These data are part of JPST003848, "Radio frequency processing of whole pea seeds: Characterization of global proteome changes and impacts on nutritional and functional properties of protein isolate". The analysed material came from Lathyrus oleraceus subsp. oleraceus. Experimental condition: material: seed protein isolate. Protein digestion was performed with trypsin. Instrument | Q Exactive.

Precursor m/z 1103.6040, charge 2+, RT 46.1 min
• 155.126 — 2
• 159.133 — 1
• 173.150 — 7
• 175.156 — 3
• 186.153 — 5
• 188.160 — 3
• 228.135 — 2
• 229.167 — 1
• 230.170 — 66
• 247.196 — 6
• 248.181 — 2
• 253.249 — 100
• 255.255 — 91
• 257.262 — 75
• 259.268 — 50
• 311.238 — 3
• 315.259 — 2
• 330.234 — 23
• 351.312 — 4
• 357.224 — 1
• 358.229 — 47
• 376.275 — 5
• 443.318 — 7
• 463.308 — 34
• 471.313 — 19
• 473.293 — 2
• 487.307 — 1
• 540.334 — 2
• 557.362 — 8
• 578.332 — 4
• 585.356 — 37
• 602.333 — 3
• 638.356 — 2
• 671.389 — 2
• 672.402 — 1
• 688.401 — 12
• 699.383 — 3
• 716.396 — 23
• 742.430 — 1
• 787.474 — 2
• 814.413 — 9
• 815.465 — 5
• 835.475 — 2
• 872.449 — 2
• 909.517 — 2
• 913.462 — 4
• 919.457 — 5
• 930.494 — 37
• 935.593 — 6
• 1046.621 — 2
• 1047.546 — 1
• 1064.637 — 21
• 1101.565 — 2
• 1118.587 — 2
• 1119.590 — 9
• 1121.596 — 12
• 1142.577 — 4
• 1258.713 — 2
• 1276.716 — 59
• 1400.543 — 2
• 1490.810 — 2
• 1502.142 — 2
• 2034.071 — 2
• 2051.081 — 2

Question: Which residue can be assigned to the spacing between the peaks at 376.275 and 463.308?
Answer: The step is 87.033; serine (S) has residue mass 87.032 and matches it.

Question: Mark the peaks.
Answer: 376.275 is y1 | 463.308 is y2 | 578.332 is y3 | 935.593 is y4 | 1064.637 is y5 | 1276.716 is y7 | 1490.810 is y9 | 358.229 is b1 | 471.313 is b2 | 585.356 is b3 | 716.396 is b4 | 815.465 is b5 | 930.494 is b6 | 1142.577 is b8 | 872.449 is b11++ | 1046.621 is y5-H2O | 1258.713 is y7-H2O | 913.462 is b6-NH3 | 330.234 is a1 | 443.318 is a2 | 557.362 is a3 | 688.401 is a4 | 787.474 is a5 | 228.135 is int LN | 473.293 is int K(tmt)D | 487.307 is int EK(tmt) | 602.333 is int DEK(tmt) | 699.383 is int PDEK(tmt) | 814.413 is int PDEK(tmt)D | 230.170 is cleaved tag

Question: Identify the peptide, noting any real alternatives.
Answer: (tmt)-QLNMVDPDEK(tmt)DSK(tmt)
Probability: 99%

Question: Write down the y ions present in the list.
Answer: y1, y2, y3, y4, y5, y7 and y9.

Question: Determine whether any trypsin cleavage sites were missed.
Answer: Yes; the enzyme missed 1, after K10.

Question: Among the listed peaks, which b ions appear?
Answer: b1, b2, b3, b4, b5, b6, b8 and b11.

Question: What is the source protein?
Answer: thioredoxin-dependent peroxiredoxin (KIW84_072235, A0A9D4ZWX1, Pisum sativum), residues 119 to 131.